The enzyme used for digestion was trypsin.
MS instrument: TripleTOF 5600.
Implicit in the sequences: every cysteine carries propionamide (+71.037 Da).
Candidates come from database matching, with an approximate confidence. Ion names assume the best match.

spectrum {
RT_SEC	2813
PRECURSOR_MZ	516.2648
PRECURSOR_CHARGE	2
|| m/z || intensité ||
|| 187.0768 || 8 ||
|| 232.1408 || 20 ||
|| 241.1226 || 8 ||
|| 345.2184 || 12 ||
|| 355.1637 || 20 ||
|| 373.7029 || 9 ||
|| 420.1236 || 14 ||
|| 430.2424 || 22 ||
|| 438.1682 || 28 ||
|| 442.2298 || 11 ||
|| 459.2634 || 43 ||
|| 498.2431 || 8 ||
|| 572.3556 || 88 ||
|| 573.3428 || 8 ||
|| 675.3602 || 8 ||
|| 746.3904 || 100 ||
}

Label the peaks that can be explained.
mz,ion
746.3904,y6+
572.3556,y5+
459.2634,y4+
430.2424,y7++
232.1408,y2+
345.2184,y3+
373.7029,y6++

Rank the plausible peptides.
{"GDLCINIGR": 0.90}

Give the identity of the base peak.
m/z 746.3904 is identified as y6+, representing the last 6 residues (CINIGR), charge 1+.

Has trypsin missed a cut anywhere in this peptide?
Missed sites: 0.